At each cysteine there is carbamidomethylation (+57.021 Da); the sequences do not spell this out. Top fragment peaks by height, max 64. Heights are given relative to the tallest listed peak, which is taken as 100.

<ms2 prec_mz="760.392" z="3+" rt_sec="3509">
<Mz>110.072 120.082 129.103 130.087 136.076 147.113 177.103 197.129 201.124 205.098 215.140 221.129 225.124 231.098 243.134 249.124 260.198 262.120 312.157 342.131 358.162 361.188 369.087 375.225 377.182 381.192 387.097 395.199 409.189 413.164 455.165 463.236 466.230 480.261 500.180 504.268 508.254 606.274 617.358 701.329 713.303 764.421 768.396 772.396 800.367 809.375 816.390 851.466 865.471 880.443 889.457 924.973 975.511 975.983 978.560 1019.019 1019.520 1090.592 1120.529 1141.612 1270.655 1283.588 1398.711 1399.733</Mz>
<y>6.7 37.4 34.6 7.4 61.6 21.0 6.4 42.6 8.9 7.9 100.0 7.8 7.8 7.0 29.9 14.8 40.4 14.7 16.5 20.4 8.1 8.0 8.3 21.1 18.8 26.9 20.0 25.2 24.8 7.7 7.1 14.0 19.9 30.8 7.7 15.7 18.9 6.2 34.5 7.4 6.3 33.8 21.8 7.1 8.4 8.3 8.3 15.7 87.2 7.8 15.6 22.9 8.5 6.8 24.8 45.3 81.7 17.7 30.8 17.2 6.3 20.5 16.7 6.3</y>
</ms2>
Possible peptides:
1. ELSTALEHQEYITFLEDLK - 0.99
Mods: none
Chemical formula: C103H159N23O35
Calculated monoisotopic mass: 2278.1369 Da
Explained intensity: 69%
Cleavages seen: 16 of 18
Precursor neutral mass: 2278.154 Da
Fragment annotation: 110.072 (immonium H), 120.082 (immonium F), 129.103 (y1-H2O), 130.087 (y1-NH3), 136.076 (immonium Y), 147.113 (y1), 201.124 (internal-LS), 215.140 (a2), 221.129 (internal-TF-CO), 225.124 (b2-H2O), 243.134 (b2), 249.124 (internal-TF), 260.198 (y2), 312.157 (b3-H2O), 358.162 (internal-LED), 375.225 (y3), 504.268 (y4), 508.254 (internal-LEHQ), 617.358 (y5), 764.421 (y6), 768.396 (y12(2+)), 865.471 (y7), 880.443 (y14-H2O(2+)), 889.457 (y14(2+)), 924.973 (y15(2+)), 975.511 (y16(2+)), 978.560 (y8), 1019.019 (y17(2+)), 1019.520 (y17(2+) 13C), 1120.529 (b10-H2O), 1141.612 (y9), 1270.655 (y10), 1283.588 (b11-H2O), 1398.711 (y11)

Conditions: organism=Homo sapiens. MS/MS fragmentation: HCD.